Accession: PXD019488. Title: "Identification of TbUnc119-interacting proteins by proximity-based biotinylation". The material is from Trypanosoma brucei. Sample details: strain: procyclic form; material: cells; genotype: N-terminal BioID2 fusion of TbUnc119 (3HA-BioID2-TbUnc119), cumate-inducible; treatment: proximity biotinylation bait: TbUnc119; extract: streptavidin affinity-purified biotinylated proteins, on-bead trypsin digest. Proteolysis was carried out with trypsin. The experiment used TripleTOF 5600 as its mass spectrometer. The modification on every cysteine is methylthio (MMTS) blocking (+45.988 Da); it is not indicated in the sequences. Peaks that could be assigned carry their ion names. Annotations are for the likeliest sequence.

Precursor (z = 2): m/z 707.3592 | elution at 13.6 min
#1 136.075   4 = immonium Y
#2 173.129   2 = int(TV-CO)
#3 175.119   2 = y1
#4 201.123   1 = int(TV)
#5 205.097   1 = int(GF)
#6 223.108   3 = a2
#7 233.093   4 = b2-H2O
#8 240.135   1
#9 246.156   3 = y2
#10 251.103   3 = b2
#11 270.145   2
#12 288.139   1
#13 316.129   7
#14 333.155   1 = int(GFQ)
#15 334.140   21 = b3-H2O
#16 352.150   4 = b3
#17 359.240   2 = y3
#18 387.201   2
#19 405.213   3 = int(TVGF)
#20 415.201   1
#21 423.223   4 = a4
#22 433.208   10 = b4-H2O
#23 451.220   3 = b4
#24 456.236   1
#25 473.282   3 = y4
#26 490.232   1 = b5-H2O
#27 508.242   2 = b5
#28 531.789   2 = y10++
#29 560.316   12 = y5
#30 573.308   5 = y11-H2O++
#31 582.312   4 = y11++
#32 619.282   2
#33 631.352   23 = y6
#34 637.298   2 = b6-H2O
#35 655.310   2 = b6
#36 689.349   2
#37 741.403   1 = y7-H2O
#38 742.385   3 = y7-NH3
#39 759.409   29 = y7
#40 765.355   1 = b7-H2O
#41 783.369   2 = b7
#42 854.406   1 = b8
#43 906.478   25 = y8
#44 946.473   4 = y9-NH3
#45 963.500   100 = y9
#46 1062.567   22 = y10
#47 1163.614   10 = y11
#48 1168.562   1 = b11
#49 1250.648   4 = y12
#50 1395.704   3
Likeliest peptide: YSTVGFQASNLAR
Certainty: high, 99%
Modifications: none
Molecular formula: C62H96N18O20
Mass error: -0.7 ppm
Share of listed intensity explained: 94%
Cleavages seen: 12 of 12
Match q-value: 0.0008
Protein: Deoxyhypusine synthase (DHSc, Q38BX0)
Position in protein: 44-56
Organism: Trypanosoma brucei
Order not fixed by the main ion series: none